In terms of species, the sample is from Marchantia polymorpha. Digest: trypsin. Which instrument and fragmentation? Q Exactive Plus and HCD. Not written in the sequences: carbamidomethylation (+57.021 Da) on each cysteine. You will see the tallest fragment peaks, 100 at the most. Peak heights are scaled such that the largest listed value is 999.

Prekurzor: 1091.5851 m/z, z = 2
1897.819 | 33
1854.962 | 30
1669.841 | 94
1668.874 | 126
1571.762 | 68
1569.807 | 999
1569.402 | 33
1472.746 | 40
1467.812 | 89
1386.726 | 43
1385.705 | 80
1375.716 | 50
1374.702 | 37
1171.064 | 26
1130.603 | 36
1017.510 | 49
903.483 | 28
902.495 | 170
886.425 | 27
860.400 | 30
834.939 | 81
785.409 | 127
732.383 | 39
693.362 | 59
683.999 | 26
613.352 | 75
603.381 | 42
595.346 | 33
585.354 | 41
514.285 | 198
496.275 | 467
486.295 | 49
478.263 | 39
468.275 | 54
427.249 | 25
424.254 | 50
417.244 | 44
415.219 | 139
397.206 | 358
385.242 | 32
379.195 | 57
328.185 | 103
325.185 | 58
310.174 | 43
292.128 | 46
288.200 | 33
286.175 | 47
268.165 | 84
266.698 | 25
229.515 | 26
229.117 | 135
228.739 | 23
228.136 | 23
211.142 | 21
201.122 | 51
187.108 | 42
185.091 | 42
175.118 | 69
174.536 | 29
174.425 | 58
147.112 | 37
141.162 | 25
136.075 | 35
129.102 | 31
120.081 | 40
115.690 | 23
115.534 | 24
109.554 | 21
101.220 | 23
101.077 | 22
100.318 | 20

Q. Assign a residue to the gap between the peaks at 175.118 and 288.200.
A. Subtraction gives 113.082, which matches the residue mass of leucine or isoleucine (L/I) (113.084).

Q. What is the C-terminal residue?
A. R, arginine.

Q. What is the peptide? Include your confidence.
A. EVVSVVPSPSALN[Deamidated]GLSLDEIR
Confidence in the match: very strong

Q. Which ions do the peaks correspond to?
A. 175.118 = y1; 185.091 = internal-PS; 187.108 = internal-VS; 201.122 = a2; 229.117 = b2; 268.165 = internal-VVS-H2O; 286.175 = internal-VVS; 288.200 = y2; 310.174 = b3-H2O; 328.185 = b3; 385.242 = internal-VVSV; 397.206 = b4-H2O; 415.219 = b4; 417.244 = y3; 496.275 = b5-H2O; 514.285 = b5; 585.354 = a6; 595.346 = b6-H2O; 613.352 = b6; 693.362 = y13^2; 732.383 = y6; 785.409 = y15^2; 834.939 = y16^2; 902.495 = y8; 1017.510 = y9; 1130.603 = y10; 1385.705 = y13; 1472.746 = y14; 1569.807 = y15; 1668.874 = y16; 1854.962 = y18

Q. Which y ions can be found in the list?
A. y1, y2, y3, y6, y8, y9, y10, y13, y14, y15, y16 and y18.